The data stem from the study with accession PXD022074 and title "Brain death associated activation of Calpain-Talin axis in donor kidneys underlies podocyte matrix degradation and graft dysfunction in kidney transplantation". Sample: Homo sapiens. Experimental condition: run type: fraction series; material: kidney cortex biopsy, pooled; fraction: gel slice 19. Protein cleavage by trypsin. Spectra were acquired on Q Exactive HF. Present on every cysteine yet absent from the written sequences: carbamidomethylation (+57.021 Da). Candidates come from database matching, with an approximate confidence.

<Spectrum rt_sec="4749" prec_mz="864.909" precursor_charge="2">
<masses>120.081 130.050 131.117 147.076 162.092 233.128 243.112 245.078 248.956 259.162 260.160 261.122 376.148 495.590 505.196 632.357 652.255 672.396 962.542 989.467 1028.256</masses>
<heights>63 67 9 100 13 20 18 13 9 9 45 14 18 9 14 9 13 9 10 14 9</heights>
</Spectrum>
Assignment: [Acetyl]-FADEFNKLAEDFLQ 0.40
Peak labels: 147.076 [y1] | 260.160 [y2] | 261.122 [b2] | 376.148 [b3] | 505.196 [b4] | 652.255 [b5] | 130.050 [y1-NH3] | 243.112 [b2-H2O] | 989.467 [b8-H2O] | 162.092 [a1] | 233.128 [a2] | 245.078 [DE internal] | 120.081 [immonium F]